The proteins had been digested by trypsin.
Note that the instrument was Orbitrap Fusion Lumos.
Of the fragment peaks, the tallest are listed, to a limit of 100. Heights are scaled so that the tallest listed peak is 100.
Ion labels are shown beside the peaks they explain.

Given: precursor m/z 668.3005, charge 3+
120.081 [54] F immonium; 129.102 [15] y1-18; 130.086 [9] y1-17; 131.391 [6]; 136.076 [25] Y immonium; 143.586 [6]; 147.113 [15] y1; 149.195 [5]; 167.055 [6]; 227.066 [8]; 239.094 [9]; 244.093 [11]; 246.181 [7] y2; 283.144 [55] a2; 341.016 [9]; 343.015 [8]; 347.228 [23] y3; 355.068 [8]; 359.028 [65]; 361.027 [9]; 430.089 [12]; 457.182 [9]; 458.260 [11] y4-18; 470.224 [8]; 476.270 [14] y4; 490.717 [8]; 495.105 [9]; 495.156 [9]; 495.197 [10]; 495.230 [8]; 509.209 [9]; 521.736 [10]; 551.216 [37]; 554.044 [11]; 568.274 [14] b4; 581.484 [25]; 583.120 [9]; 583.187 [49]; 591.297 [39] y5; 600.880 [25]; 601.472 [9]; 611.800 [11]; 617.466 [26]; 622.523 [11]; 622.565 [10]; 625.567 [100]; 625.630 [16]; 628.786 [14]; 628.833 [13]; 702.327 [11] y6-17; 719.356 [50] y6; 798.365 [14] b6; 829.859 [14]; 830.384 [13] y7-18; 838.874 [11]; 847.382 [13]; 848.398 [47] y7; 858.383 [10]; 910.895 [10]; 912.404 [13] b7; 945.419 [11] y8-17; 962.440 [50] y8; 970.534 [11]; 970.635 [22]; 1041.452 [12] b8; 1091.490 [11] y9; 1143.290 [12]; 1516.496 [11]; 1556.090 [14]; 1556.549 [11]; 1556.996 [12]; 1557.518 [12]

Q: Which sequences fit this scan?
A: FYKEETNENEQDETVK (0.99)

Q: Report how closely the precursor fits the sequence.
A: The deviation from the calculated m/z of 668.3007 is -0.3 ppm.

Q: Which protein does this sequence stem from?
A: Phosphoglycerate kinase (SS50377_11033, V6LVR5), residues 124 to 139.

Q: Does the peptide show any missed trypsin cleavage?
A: Total missed: 1 (after K3).